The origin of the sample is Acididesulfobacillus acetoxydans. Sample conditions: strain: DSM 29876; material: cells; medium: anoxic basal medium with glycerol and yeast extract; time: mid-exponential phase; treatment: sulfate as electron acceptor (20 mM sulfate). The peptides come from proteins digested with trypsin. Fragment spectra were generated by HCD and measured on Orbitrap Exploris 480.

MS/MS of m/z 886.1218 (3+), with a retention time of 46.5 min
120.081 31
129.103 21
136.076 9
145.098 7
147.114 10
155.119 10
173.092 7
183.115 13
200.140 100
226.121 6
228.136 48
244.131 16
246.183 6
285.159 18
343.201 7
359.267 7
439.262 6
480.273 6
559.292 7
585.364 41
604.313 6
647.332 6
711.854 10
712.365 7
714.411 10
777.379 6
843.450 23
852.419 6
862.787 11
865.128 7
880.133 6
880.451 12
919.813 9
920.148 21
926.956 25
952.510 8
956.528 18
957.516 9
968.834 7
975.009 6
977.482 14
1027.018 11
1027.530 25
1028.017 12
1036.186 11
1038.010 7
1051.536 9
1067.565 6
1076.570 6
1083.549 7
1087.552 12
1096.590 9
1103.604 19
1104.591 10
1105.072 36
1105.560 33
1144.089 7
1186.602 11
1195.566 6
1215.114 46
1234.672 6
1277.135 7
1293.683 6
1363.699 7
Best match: NIGYGVVTPQLEEMFLEEPELVK plus a sodium ion in place of a proton (+21.982 Da), site not determined
Certainty: highly likely
Observed mass: 2655.344 Da
Fragment assignments: immonium F 120.081, y1-H2O+ 129.103, immonium Y 136.076, y1+ 147.114, a2+ 200.140, int(PQ) 226.121, b2+ 228.136, y2+ 246.183, b3+ 285.159, y3+ 359.267, y5+ 585.364, b6+ 604.313, y6+ 714.411, y7+ 843.450, p-NH3+++ 880.451, y15++ 926.956, y8+ 956.528, y16++ 977.482, y17++ 1027.018, y18++ 1076.570, y9+ 1103.604, y19++ 1105.072, y20++ 1186.602, y21++ 1215.114, y11+ 1363.699